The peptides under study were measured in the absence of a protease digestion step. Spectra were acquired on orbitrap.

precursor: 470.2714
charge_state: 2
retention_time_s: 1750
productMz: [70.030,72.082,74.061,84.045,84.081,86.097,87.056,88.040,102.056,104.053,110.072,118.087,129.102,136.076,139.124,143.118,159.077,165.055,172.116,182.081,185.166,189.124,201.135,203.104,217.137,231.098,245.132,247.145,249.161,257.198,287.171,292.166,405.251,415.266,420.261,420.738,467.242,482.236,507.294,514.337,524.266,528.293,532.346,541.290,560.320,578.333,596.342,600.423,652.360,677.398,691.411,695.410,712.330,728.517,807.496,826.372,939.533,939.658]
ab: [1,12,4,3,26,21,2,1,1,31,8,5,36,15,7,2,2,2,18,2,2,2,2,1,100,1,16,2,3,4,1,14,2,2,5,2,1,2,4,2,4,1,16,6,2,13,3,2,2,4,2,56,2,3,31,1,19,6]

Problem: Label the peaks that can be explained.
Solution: 118.087 y(1) +V, 189.124 y(2) +A, 532.346 y(5) +KKS, 695.410 y(6) +Y, 245.132 b(2) +MI, 514.337 y(5)-18, 677.398 y(6)-18, 217.137 a(2), 939.533 p, 159.077 internal SA, 257.198 internal KK, 287.171 internal KSA, 292.166 internal YK, 405.251 internal IYK, 415.266 internal KKSA, 420.261 internal YKK, 507.294 internal YKKS, 72.082 immonium V, 84.081 immonium K-17, 86.097 immonium L/I, 104.053 immonium M, 136.076 immonium Y

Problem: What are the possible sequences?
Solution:
1) MIYKKSAV (fairly confident, 95%)

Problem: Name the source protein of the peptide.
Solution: Choline/ethanolaminephosphotransferase 1 (CEPT1, Q9Y6K0), residues 302 to 309.

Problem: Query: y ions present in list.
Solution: y1, y2, y5 and y6.

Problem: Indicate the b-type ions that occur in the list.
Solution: b2.

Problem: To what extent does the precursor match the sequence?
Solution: The theoretical m/z is 470.2702, which gives an error of +2.5 ppm.